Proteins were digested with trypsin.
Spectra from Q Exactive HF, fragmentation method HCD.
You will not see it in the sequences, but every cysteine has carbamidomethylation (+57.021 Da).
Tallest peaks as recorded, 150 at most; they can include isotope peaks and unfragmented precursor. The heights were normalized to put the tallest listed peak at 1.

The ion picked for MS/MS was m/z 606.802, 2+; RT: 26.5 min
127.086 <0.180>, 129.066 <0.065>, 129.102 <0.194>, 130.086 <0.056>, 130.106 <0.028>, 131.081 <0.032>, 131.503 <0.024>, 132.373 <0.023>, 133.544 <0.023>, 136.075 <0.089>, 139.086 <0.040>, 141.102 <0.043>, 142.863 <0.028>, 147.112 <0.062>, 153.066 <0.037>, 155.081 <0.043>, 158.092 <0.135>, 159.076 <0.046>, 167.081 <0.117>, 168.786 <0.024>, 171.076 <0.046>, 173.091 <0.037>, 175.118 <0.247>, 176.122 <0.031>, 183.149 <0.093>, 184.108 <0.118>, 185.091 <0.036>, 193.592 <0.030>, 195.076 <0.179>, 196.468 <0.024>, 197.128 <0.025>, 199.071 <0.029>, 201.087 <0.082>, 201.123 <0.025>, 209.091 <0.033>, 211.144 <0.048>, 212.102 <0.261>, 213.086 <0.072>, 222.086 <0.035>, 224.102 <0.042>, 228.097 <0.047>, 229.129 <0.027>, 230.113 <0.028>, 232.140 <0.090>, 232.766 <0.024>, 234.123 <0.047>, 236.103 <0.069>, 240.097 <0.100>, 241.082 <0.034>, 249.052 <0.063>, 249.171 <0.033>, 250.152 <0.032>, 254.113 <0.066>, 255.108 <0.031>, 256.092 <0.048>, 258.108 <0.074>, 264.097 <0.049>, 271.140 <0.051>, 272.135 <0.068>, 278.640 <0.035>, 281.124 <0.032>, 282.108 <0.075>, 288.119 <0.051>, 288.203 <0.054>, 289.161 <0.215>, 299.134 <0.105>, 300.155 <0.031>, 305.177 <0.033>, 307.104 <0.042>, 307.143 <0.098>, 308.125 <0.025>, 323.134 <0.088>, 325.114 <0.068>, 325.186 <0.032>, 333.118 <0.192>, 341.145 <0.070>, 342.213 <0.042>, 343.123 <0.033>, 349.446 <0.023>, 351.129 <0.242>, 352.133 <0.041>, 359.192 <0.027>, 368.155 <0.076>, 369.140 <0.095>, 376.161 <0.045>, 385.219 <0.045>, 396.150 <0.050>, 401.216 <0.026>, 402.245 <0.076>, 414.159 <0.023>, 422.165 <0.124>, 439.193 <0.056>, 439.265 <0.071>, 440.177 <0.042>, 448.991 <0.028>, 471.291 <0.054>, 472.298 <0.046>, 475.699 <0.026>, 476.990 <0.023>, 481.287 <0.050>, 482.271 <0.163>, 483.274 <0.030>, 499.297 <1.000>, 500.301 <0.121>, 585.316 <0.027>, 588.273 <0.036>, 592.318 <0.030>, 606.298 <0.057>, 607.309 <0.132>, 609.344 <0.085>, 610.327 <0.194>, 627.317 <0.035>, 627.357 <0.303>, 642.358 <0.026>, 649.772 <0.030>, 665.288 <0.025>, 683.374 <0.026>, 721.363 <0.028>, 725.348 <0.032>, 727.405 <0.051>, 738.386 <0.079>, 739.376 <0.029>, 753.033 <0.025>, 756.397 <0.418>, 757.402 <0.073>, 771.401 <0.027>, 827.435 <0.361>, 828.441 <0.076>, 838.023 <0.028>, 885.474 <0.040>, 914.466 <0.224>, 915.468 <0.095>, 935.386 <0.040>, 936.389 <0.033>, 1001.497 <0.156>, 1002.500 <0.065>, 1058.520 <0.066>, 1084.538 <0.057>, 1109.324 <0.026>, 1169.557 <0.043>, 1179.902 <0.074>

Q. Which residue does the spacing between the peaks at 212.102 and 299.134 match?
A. The gap comes to 87.032. The residue that fits is serine (S), residue mass 87.032.

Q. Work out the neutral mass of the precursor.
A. The expression (m/z − 1.00728) × 2 evaluates to 1211.589 Da.

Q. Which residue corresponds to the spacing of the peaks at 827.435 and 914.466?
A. gap=87.031; residue=serine (S); residue mass=87.032

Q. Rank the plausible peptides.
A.
1. (+26.02)-QGSSAEQPLGGR (90%)

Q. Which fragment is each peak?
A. a1 (127.09) | int SA-CO (131.08) | b1 (155.08) | y1-NH3 (158.09) | int SA (159.08) | int AE-CO (173.09) | y1 (175.12) | y1 M+1 (176.12) | int PL-CO (183.15) | a2 (184.11) | b2-NH3 (195.08) | int AE (201.09) | int PL (211.14) | b2 (212.10) | int EQ-CO (230.11) | y2 (232.14) | int EQ-H2O (240.10) | int EQ (258.11) | a3 (271.14) | y3-NH3 (272.14) | b3-H2O (281.12) | b3-NH3 (282.11) | int SAE (288.12) | y3 (289.16) | b3 (299.13) | int PLGG (325.19) | b4-H2O (368.16) | b4-NH3 (369.14) | y4-NH3 (385.22) | y4 (402.25) | b5-H2O (439.19) | b5-NH3 (440.18) | y5-NH3 (482.27) | y5-NH3 M+1 (483.27) | y5 (499.30) | y5 M+1 (500.30) | y6-NH3 (610.33) | y6 (627.36) | y7-H2O (738.39) | y7-NH3 (739.38) | y7 (756.40) | y7 M+1 (757.40) | y8 (827.44) | y8 M+1 (828.44) | y9 (914.47) | y9 M+1 (915.47) | y10 (1001.50) | y10 M+1 (1002.50) | y11 (1058.52)

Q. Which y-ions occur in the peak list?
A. y1, y2, y3, y4, y5, y6, y7, y8, y9, y10 and y11.